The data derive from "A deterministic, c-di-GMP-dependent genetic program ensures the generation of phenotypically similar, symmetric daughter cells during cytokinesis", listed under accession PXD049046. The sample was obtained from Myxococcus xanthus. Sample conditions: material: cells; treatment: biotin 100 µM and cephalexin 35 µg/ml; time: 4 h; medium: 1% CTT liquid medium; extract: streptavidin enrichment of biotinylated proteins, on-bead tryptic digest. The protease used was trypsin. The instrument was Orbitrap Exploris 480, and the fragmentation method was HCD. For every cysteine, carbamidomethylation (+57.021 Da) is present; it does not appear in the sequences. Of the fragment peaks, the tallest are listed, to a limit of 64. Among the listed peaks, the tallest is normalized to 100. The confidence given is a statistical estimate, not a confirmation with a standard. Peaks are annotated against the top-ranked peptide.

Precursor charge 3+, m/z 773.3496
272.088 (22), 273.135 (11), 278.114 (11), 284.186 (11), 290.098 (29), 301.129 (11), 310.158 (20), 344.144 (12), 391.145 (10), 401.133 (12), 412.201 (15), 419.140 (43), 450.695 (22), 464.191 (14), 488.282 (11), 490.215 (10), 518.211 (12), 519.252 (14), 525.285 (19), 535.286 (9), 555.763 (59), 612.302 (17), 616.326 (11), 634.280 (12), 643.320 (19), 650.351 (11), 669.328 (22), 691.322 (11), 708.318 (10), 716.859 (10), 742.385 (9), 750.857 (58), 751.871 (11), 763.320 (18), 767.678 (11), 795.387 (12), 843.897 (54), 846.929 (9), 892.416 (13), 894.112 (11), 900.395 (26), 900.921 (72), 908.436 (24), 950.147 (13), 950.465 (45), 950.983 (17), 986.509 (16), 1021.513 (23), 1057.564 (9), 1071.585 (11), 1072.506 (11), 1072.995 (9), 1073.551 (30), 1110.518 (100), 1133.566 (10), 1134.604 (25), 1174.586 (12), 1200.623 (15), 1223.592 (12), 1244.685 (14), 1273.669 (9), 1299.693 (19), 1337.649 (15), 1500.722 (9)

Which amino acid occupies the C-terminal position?
The residue is arginine (R).

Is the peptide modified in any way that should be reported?
None.

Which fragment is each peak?
519.252 y5, 634.280 y6, 763.320 y7, 450.695 y8^2, 1110.518 y10, 555.763 y10^2, 1223.592 y11, 612.302 y11^2, 1337.649 y12, 669.328 y12^2, 1500.722 y13, 750.857 y13^2, 843.897 y14^2, 900.921 y15^2, 950.465 y16^2, 290.098 b3, 419.140 b4, 518.211 b5, 892.416 y15-NH3^2, 272.088 b3-H2O, 401.133 b4-H2O, 391.145 a4, 490.215 a5, 767.678 parent-NH3^3, 273.135 internal-NW-CO, 278.114 internal-YN, 301.129 internal-NW, 344.144 internal-DEV, 464.191 internal-NWY

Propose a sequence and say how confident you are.
SSDEVNWYNLPIHEDGSEAR
Certainty: confident, 99%

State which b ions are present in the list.
b3, b4 and b5.

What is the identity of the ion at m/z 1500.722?
The ion y13 gives the peak at m/z 1500.722; it corresponds to the last 13 residues (YNLPIHEDGSEAR), charge 1+.

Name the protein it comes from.
Uncharacterized protein (MXAN_7134, Q1CWH6), residues 56 to 75.